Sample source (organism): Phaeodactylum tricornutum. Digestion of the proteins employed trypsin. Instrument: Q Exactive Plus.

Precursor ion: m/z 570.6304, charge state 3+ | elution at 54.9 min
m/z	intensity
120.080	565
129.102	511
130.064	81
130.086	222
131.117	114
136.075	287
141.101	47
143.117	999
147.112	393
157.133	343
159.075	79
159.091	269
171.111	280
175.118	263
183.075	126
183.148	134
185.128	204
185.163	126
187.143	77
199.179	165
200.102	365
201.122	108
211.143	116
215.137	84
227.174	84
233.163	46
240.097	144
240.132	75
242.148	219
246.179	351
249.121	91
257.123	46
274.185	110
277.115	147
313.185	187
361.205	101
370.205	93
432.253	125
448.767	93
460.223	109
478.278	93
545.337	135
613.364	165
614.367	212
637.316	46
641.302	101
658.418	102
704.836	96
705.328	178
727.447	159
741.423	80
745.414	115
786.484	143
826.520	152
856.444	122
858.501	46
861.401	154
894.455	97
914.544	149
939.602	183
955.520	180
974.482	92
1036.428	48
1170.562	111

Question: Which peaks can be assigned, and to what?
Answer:
143.117 a2
120.080 Imm-F
129.102 y1-H2O
147.112 y1
246.179 y2
171.111 b2
130.086 y1-NH3
705.328 y11-NH3++
1170.562 y9
641.302 y10-NH3++
361.205 y3
894.455 y7
704.836 y11-H2O++
370.205 int. IQQ
637.316 y5

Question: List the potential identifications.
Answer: AVIQQFEKEFEDVK (prob. 99%)

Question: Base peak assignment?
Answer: m/z 143.117 is due to a2, that is, the first 2 residues (AV), charge 1+, minus CO.

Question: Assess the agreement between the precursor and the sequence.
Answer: Expected m/z 570.6297; deviation +1.3 ppm.

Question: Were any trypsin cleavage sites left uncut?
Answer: Yes; the enzyme missed 1, after K8.

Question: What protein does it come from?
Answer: Long-chain acyl-CoA synthetase 1 (U5TUL9), residues 703 to 716; it is shared, with other genes numbering 1.